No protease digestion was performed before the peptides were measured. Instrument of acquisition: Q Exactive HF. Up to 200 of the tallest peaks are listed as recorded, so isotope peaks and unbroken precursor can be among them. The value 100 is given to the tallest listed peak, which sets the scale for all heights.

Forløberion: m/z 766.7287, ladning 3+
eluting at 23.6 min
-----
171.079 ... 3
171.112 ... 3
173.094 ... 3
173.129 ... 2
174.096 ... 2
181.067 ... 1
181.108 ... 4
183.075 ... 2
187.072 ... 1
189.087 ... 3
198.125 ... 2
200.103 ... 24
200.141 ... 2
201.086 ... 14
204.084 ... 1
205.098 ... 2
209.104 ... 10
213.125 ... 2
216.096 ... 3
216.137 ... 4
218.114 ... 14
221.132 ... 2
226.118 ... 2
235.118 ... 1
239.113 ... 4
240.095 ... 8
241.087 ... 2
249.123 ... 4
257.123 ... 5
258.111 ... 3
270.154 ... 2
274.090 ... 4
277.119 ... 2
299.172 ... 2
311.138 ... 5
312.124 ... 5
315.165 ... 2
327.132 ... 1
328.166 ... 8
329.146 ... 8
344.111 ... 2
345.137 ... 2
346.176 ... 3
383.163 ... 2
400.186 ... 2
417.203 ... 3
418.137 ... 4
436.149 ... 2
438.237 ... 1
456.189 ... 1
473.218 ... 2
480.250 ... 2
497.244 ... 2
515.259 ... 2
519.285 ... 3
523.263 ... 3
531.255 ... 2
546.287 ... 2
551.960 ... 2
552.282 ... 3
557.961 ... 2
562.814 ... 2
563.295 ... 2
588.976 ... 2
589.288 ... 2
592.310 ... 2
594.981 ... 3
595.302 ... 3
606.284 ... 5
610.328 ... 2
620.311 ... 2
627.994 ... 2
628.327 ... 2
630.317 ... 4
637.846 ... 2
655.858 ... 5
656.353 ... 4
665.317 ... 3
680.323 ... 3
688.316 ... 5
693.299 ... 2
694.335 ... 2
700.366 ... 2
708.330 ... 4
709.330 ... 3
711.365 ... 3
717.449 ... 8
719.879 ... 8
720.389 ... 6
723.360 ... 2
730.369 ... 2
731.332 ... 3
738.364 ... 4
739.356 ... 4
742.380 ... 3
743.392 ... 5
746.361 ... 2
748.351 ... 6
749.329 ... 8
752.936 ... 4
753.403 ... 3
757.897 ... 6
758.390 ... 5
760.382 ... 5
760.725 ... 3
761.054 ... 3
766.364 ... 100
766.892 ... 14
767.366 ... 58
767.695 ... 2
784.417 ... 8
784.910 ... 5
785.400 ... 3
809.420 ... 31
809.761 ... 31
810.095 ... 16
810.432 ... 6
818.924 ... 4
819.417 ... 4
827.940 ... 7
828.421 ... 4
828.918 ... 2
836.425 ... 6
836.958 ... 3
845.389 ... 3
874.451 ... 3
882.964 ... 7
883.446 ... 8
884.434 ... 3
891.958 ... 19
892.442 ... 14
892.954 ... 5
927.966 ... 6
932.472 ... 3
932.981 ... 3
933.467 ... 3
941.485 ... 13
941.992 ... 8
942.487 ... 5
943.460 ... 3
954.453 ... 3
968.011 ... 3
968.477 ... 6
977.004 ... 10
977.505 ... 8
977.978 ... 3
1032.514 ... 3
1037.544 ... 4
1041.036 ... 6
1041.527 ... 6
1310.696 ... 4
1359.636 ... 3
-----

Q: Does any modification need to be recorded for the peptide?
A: No modification to report.

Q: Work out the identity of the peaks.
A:
- y2, 218.114
- y3, 346.176
- y4, 417.203
- b2, 209.104
- b4, 438.237
- b5(2+), 270.154
- b6, 610.328
- b10, 1037.544
- b10(2+), 519.285
- b11(2+), 562.814
- b13, 1310.696
- b13(2+), 655.858
- b14(2+), 719.879
- b15(2+), 784.417
- b16(2+), 827.940
- b17(2+), 891.958
- b18(2+), 941.485
- b19(2+), 977.004
- b20(2+), 1041.036
- y2-H2O, 200.103
- y2-NH3, 201.086
- y3-H2O, 328.166
- y3-NH3, 329.146
- y4-NH3, 400.186
- b6-H2O, 592.310
- b8-NH3, 836.425
- b14-NH3(2+), 711.365
- b16-H2O(2+), 818.924
- b17-H2O(2+), 882.964
- b17-NH3(2+), 883.446
- b18-H2O(2+), 932.472
- b19-H2O(2+), 968.011
- b19-NH3(2+), 968.477
- b20-NH3(2+), 1032.514
- a2, 181.108
- internal QVA, 299.172
- internal AKD, 315.165
- internal QES-H2O, 327.132
- internal QES, 345.137
- b13(2+)+i, 656.353
- b14(2+)+i, 720.389
- b15(2+)+i, 784.910
- b15(2+)+2i, 785.400
- b16-H2O(2+)+i, 819.417
- b18-H2O(2+)+i, 932.981
- b18-H2O(2+)+2i, 933.467
- b18(2+)+i, 941.992
- b18(2+)+2i, 942.487
- b19(2+)+i, 977.505
- b20(2+)+i, 1041.527

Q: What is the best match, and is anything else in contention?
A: HATKTAKDALSSVQESQVAQQA (99%)

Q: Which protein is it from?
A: Apolipoprotein C-III (APOC3, P02656), residues 38 to 59.

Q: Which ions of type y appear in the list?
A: y2, y3 and y4.

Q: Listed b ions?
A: b2, b4, b5, b6, b10, b11, b13, b14, b15, b16, b17, b18, b19 and b20.